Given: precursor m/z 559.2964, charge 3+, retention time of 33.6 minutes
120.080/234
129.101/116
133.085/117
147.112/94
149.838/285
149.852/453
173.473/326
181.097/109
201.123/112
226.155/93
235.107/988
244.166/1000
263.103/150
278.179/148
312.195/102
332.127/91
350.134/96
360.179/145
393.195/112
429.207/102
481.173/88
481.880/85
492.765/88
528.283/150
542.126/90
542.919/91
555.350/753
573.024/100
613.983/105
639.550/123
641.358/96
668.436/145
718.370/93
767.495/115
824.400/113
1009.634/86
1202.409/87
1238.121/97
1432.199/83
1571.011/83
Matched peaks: y1 (147.112) | y2 (244.166) | y5 (555.350) | y5(2+) (278.179) | y6 (668.436) | y7 (767.495) | y8 (1009.634) | b2 (263.103) | b3 (350.134) | b4 (481.173) | y1-H2O (129.101) | y2-H2O (226.155) | b3-H2O (332.127) | a2 (235.107) | internal ADK[+114.0429] (429.207) | imm. F (120.080)
Peptide call: DFSMADK[+114.0429]VLPTIPK - near certain, 99%
Molecular formula: C75H122N18O23S | Theoretical neutral mass: 1674.8651 Da | Error: +1.4 ppm | Intensity explained: 57% | Bond coverage: 9 of 13 | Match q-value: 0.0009 | Protein: Coatomer subunit beta' (Copb2, O55029)

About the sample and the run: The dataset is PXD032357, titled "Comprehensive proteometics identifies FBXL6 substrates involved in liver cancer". Taxon: Mus musculus. The sample: material: liver tissue; health: hepatocellular carcinoma. Protein digestion was performed with trypsin. Recorded with HCD fragmentation (instrument: Orbitrap Fusion).